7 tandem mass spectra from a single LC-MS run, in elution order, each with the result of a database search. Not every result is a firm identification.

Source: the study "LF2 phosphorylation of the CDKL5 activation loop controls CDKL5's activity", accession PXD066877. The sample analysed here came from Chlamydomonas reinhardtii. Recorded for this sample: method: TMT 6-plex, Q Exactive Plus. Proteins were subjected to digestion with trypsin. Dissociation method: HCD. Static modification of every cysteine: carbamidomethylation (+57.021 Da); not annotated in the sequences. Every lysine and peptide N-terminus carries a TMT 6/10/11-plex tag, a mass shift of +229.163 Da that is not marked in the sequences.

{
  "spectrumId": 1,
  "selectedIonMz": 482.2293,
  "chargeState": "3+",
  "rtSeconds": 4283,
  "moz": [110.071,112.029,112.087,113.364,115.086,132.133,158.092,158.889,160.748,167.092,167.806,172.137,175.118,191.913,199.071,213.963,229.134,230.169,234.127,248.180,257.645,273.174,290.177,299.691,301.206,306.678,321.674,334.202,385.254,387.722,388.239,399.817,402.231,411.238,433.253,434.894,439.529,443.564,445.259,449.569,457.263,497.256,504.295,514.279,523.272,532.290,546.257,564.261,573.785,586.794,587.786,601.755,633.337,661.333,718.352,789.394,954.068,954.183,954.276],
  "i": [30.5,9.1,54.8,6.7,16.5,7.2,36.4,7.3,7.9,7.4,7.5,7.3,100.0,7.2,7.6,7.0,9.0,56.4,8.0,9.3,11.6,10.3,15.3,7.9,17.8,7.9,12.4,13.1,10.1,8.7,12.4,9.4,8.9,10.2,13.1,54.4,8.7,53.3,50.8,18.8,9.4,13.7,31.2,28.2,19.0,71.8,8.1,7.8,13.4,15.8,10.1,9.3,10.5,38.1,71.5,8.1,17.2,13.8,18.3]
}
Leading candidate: ASGSEGATS[Phospho]GRR, probability 98%
Formula: C50[13C]4H95N19[15N]O24P; Protein match: histone deacetylase (CHLRE_11g467706v5, A0A2K3D7S0)
Fragment ions:
* 112.087 = imm(R-NH3)
* 158.092 = y1-NH3
* 175.118 = y1
* 229.134 = y4-H3PO4²⁺
* 230.169 = tag ion
* 301.206 = b1
* 388.239 = b2
* 445.259 = b3
* 449.569 = prec-H3PO4³⁺
* 457.263 = y4-H3PO4
* 504.295 = a4
* 514.279 = b4-H2O
* 532.290 = b4
* 586.794 = b11-H3PO4²⁺
* 633.337 = a5
* 661.333 = b5
* 718.352 = b6
* 789.394 = b7

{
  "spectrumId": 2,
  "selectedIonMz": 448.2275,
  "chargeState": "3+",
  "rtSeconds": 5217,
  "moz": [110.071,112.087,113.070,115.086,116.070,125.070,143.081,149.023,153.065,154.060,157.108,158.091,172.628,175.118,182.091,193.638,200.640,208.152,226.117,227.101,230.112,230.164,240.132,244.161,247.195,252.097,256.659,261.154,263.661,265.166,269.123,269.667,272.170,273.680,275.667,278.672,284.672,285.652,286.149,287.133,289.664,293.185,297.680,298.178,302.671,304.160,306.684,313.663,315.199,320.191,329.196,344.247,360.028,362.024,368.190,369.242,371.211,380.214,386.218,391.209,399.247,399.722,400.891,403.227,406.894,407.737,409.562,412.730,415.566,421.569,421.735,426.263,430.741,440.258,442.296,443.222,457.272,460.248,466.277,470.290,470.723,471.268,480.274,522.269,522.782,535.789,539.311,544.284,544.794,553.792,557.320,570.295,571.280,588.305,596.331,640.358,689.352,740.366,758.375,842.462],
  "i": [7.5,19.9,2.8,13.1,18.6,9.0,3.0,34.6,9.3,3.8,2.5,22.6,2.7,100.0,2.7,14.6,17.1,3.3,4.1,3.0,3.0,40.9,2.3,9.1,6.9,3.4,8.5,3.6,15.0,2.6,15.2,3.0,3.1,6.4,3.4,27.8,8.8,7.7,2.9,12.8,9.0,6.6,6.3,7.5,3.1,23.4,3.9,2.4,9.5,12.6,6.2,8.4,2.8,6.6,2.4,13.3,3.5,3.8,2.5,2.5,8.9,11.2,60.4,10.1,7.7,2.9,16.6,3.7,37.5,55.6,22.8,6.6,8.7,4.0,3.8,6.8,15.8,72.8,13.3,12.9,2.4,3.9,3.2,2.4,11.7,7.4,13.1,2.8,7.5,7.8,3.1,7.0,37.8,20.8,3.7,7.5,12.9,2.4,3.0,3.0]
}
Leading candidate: RTS[Phospho]TQGVER, probability 95%
Formula: C48[13C]4H93N17[15N]O21P; Protein match: Cyclic nucleotide-binding domain-containing protein (CHLRE_10g450100v5, A0A2K3DB39)
Fragment ions:
* 112.087 = imm(R-NH3)
* 157.108 = y1-H2O
* 158.091 = y1-NH3
* 175.118 = y1
* 193.638 = b1²⁺
* 230.112 = TQ internal
* 244.161 = b2²⁺
* 278.672 = b3-H3PO4²⁺
* 285.652 = y5-H2O²⁺
* 286.149 = y2-H2O
* 287.133 = y2-NH3
* 304.160 = y2
* 329.196 = b4-H3PO4²⁺
* 403.227 = y3
* 415.566 = prec-H3PO4³⁺
* 421.735 = b6-H3PO4²⁺
* 443.222 = y4-NH3
* 460.248 = y4
* 470.290 = b2-NH3
* 470.723 = b6²⁺
* 471.268 = b7-H3PO4²⁺
* 535.789 = b8-H3PO4²⁺
* 570.295 = y5-H2O
* 571.280 = y5-NH3
* 588.305 = y5
* 689.352 = y6
* 758.375 = y7-H3PO4
* 842.462 = b6-H3PO4

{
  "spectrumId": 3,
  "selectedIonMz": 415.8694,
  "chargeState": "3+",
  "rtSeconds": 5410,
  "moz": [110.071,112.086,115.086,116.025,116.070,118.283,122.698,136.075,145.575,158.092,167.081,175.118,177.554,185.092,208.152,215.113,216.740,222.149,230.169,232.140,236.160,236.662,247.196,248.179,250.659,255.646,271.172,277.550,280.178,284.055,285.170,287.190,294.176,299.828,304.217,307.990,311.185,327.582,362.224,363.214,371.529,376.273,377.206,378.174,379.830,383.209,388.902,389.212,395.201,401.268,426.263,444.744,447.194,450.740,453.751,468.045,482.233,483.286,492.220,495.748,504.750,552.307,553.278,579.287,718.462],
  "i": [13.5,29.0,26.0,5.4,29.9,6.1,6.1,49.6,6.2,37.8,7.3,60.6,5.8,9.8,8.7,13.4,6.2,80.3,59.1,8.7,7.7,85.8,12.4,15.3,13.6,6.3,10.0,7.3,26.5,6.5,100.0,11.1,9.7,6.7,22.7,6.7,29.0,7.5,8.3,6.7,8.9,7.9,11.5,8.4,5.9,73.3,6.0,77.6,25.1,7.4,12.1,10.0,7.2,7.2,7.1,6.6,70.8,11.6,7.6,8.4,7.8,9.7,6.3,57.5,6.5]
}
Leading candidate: GRGS[Phospho]PSYGR, probability 99%
Formula: C46[13C]4H82N16[15N]O18P; Protein match: RNA helicase (CHLRE_01g021600v5, A0A2K3E652)
Fragment ions:
* 112.086 = imm(R-NH3)
* 136.075 = imm(Y)
* 158.092 = y1-NH3
* 167.081 = PS-H2O internal
* 175.118 = y1
* 185.092 = PS internal
* 215.113 = y2-NH3
* 222.149 = b2²⁺
* 230.169 = tag ion
* 232.140 = y2
* 250.659 = b3²⁺
* 285.170 = b4-H3PO4²⁺
* 287.190 = b1
* 378.174 = y3-NH3
* 383.209 = prec-H3PO4³⁺
* 395.201 = y3
* 426.263 = b2-NH3
* 482.233 = y4
* 483.286 = b3-NH3
* 579.287 = y5

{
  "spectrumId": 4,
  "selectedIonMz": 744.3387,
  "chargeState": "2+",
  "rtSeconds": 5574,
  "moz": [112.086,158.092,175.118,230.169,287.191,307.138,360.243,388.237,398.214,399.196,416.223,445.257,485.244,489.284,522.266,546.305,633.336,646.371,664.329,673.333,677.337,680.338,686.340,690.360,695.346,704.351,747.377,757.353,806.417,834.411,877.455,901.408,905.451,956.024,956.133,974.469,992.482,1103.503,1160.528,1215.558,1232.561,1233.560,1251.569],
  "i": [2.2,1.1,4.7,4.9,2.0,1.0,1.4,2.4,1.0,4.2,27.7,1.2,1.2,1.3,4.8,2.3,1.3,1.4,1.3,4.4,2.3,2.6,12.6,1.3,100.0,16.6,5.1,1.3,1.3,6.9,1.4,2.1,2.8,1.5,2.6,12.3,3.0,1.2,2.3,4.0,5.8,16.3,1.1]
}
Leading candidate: GTTGSGGSAS[Phospho]PGSR, probability 98%
Formula: C52[13C]4H96N18[15N]O26P; Protein match: Uncharacterized protein (CHLRE_15g641451v5, A0A2K3CWV5)
Fragment ions:
* 112.086 = imm(R-NH3)
* 158.092 = y1-NH3
* 175.118 = y1
* 230.169 = tag ion
* 287.191 = b1
* 360.243 = a2
* 388.237 = b2
* 398.214 = y4-H2O
* 399.196 = y4-NH3
* 416.223 = y4
* 485.244 = y5-H3PO4
* 489.284 = b3
* 546.305 = b4
* 633.336 = b5
* 690.360 = b6
* 695.346 = prec-H3PO4²⁺
* 747.377 = b7
* 757.353 = y9-H3PO4
* 806.417 = a8
* 834.411 = b8
* 877.455 = a9
* 901.408 = y11-H3PO4
* 905.451 = b9
* 974.469 = b10-H3PO4
* 1103.503 = y13-H3PO4

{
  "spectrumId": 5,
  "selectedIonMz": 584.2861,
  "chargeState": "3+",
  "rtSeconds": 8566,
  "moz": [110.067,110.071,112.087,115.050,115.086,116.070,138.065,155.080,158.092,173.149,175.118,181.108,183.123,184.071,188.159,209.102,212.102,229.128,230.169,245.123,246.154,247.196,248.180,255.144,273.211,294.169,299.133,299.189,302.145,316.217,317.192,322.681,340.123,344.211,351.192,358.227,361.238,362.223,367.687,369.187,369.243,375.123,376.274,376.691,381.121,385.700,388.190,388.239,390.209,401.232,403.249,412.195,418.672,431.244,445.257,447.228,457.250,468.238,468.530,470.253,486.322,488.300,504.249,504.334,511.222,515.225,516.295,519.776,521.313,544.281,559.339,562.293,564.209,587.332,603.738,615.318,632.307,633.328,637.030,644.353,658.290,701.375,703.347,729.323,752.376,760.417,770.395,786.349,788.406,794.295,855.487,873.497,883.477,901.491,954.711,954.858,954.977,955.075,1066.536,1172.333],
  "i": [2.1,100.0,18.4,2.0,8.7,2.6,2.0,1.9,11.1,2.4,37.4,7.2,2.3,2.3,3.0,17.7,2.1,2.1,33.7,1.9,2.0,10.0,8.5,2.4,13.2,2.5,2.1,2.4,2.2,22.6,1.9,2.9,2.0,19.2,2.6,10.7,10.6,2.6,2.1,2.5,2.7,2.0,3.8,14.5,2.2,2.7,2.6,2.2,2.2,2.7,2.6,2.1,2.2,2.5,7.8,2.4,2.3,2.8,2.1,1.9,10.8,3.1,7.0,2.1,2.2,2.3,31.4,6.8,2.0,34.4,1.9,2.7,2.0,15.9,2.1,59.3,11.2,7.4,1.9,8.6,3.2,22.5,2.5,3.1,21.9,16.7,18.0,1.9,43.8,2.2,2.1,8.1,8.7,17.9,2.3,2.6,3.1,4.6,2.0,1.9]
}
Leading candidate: SAGAAGGSLHAS[Phospho]ASAAR, probability 70% / SAGAAGGSLHASAS[Phospho]AAR, probability 30%
Localization is not certain.
Protein match: Flagellar associated protein (CHLRE_12g536600v5, A0A2K3D574)
Fragment ions (top candidate):
* 110.071 = imm(H)
* 112.087 = imm(R-NH3)
* 115.050 = GG internal
* 158.092 = y1-NH3
* 175.118 = y1
* 181.108 = HA-CO internal
* 209.102 = HA internal
* 229.128 = y2-NH3
* 230.169 = tag ion
* 246.154 = y2
* 317.192 = y3
* 376.691 = y8-H3PO4²⁺
* 388.239 = b2
* 445.257 = b3
* 457.250 = y5-H2O
* 488.300 = a4
* 516.295 = b4
* 519.776 = b10²⁺
* 544.281 = y6-H3PO4
* 559.339 = a5
* 587.332 = b5
* 615.318 = y7-H3PO4
* 644.353 = b6
* 701.375 = b7
* 752.376 = y8-H3PO4
* 770.395 = b8-H2O
* 788.406 = b8
* 873.497 = a9
* 883.477 = b9-H2O
* 901.491 = b9
* 1066.536 = y12-H3PO4

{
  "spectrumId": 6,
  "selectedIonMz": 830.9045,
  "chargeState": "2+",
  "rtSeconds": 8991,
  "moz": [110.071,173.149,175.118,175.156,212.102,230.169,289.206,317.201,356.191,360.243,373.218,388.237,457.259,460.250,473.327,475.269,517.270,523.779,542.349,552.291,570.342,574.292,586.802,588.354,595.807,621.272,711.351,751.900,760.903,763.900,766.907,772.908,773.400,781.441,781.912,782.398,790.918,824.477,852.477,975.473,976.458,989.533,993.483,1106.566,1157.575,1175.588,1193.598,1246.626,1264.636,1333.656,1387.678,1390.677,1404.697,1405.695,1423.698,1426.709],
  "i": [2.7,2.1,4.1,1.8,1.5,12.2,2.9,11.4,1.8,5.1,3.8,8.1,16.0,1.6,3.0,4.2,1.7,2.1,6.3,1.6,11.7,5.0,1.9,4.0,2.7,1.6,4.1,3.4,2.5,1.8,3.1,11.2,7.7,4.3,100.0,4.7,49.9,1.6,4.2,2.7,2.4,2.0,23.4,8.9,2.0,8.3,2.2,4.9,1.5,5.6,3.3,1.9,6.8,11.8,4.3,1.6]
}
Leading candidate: SAS[Phospho]LPNAHGGSPTR, probability 98%
Formula: C63[13C]4H111N21[15N]O25P; Protein match: EF-hand domain-containing protein (CHLRE_01g051050v5, A8HNF2)
Fragment ions:
* 110.071 = imm(H)
* 175.118 = y1
* 212.102 = PN internal
* 230.169 = tag ion
* 289.206 = a1
* 317.201 = b1
* 356.191 = y3-NH3
* 360.243 = a2
* 373.218 = y3
* 388.237 = b2
* 457.259 = b3-H3PO4
* 460.250 = y4
* 517.270 = y5
* 523.779 = b9-H3PO4²⁺
* 552.291 = b10-H3PO4²⁺
* 570.342 = b4-H3PO4
* 574.292 = y6
* 595.807 = b11-H3PO4²⁺
* 711.351 = y7
* 781.441 = b6-H3PO4
* 781.912 = prec-H3PO4²⁺
* 852.477 = b7-H3PO4
* 975.473 = y10-H2O
* 976.458 = y10-NH3
* 989.533 = b8-H3PO4
* 993.483 = y10
* 1106.566 = y11
* 1175.588 = y12-H3PO4
* 1246.626 = y13-H3PO4

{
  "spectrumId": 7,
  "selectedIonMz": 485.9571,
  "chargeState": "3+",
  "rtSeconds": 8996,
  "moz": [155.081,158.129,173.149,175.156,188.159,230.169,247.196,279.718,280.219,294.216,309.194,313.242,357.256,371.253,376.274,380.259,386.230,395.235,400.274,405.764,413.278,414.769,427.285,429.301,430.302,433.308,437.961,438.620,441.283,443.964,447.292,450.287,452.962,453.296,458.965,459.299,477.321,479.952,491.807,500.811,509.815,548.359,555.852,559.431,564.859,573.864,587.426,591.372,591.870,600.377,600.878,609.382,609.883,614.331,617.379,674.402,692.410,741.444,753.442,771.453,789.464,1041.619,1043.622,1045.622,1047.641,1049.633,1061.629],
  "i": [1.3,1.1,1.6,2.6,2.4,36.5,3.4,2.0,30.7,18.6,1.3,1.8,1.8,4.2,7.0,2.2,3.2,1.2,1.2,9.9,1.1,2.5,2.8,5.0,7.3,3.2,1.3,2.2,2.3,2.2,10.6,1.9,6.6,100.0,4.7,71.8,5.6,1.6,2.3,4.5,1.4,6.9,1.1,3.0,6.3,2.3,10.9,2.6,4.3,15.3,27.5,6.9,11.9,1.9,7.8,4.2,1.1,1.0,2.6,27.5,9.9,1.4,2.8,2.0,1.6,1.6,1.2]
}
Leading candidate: KPGS[Phospho]ATK, probability 99%
Formula: C53[13C]12H114N12[15N]3O19P; Protein match: Cilia- and flagella-associated protein 46 (CFAP46, A8ICS9)
Fragment ions:
* 155.081 = PG internal
* 230.169 = tag ion
* 294.216 = b1²⁺
* 309.194 = y4-H3PO4²⁺
* 371.253 = b3²⁺
* 376.274 = y1
* 386.230 = y6-H3PO4²⁺
* 405.764 = b4-H3PO4²⁺
* 441.283 = b5-H3PO4²⁺
* 453.296 = prec-H3PO4³⁺
* 477.321 = y2
* 479.952 = prec-H2O³⁺
* 491.807 = b6-H3PO4²⁺
* 548.359 = y3
* 559.431 = a1
* 587.426 = b1
* 617.379 = y4-H3PO4
* 674.402 = y5-H3PO4
* 771.453 = y6-H3PO4